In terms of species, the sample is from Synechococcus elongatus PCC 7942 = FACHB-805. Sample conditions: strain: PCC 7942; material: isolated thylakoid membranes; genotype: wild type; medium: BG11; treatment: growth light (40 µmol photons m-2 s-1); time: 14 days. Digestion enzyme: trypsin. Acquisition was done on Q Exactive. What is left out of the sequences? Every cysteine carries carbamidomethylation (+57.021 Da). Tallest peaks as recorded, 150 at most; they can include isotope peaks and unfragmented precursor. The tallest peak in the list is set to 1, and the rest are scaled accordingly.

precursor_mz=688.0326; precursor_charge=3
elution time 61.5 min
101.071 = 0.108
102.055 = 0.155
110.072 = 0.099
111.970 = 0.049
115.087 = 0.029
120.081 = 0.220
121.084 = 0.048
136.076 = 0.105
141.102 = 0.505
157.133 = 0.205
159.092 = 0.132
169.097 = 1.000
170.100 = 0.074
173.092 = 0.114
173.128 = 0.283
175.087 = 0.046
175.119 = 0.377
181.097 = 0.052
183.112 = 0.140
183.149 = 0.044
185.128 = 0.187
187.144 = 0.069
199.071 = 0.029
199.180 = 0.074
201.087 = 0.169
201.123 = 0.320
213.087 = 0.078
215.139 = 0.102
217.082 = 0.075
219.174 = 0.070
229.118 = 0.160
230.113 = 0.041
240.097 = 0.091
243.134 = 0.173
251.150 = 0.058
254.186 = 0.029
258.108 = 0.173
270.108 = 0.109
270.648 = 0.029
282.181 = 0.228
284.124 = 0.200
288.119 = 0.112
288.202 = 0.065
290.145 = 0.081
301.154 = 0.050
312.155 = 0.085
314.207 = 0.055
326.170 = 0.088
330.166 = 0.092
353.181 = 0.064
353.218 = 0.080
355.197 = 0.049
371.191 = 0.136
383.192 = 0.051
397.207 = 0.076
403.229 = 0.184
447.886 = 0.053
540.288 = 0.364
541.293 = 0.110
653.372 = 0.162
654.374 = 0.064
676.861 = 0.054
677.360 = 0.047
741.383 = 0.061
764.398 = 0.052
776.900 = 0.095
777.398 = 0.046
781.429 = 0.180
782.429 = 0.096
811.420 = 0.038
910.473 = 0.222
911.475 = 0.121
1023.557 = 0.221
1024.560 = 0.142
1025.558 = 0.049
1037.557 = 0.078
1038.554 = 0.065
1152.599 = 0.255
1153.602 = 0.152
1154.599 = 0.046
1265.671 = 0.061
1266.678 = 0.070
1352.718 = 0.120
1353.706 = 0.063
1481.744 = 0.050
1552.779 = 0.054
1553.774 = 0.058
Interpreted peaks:
175.119 → y1
540.288 → y4
201.123 → a2
282.181 → int. PAI
1023.557 → y8
284.124 → int. DPA
403.229 → y3
781.429 → y6
653.372 → y5
229.118 → b2
102.055 → E immonium
1024.560 → y8 iso1
371.191 → int. LEQ
1352.718 → y11
288.119 → int. AES
541.293 → y4 iso1
270.108 → int. AES-H2O
101.071 → Q immonium
110.072 → H immonium
782.429 → y6 iso1
776.900 → y13 2+
330.166 → int. ESL
326.170 → b3
312.155 → int. ESL-H2O
290.145 → y2
353.218 → int. PAIA
397.207 → b4
1266.678 → y10 iso1
654.374 → y5 iso1
353.181 → int. LEQ-H2O
1265.671 → y10
741.383 → y12 2+
676.861 → y11 2+
764.398 → y6-NH3
1481.744 → y12
1025.558 → y8 iso2
677.360 → y11 2+ iso1
777.398 → y13 2+ iso1
270.648 → y4 2+
Best candidate: LDPAIAESLELEQIHLDR (confidence 0.99)
Modifications: none; Chemical formula: C90H148N24O31; Theoretical neutral mass: 2061.0742 Da; Error: +0.8 ppm; Bonds covered: 14 of 17; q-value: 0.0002; Observed mass: 2061.076 Da